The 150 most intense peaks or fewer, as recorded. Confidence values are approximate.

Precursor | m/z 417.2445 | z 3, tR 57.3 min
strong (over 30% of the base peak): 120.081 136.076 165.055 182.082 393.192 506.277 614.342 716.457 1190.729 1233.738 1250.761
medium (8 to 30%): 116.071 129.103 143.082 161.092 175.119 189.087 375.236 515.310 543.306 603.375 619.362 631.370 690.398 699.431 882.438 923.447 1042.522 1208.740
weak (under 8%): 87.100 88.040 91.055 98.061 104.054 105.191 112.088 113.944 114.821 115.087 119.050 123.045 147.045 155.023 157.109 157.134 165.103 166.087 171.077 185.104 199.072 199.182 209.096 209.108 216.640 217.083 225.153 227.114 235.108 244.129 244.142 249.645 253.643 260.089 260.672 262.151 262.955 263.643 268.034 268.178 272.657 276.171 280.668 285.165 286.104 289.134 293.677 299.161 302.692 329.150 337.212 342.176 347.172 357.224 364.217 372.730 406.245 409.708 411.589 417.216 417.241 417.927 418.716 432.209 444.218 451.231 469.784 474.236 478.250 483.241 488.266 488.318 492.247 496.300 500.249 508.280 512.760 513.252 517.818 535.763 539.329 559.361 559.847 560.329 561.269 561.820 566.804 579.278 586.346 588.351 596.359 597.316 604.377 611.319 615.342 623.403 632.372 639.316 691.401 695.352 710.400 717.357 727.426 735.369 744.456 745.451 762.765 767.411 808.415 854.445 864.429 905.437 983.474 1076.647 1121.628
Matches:
1) KRFQAIISRM | 0.99
PTMs: none
Elemental formula: C55H96N18O13S
Share of listed intensity explained: 37%
Bond coverage: 6 of 9
Species: Homo sapiens
Order not fixed by the main ion series: R2-F3, S8-M10
Ion assignments: Imm-M = 104.054 | Imm-R-NH3 = 112.088 | Imm-F = 120.081 | b3++ = 216.640 | y4++ = 253.643 | b2-NH3+ = 268.178 | b4++ = 280.668 | y2-NH3+ = 289.134 | internal FQA = 347.172 | internal ISR = 357.224 | b6-NH3++ = 364.217 | b6++ = 372.730 | y3+ = 393.192 | y4-H2O+ = 488.266 | y4+ = 506.277 | b4-NH3+ = 543.306 | b4+ = 560.329 | a5+ = 603.375 | a5+ 13C = 604.377 | b5-NH3+ = 614.342 | b5-NH3+ 13C = 615.342 | y5+ = 619.362 | b5+ = 631.370 | b5+ 13C = 632.372 | y6+ = 690.398 | y6+ 13C = 691.401 | a6+ = 716.457 | b6-NH3+ = 727.426 | b6+ = 744.456 | y9+ = 1121.628

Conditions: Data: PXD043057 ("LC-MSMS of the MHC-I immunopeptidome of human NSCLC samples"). Organism: Homo sapiens. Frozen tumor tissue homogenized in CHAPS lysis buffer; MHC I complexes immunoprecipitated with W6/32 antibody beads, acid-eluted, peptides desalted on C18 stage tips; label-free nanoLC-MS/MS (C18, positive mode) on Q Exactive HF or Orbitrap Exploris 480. Experimental condition: material: lung tumor tissue; clinical group: non-small cell lung carcinoma; extract: MHC class I immunoprecipitation (W6/32), eluted peptides. Prep note: protease digestion skipped.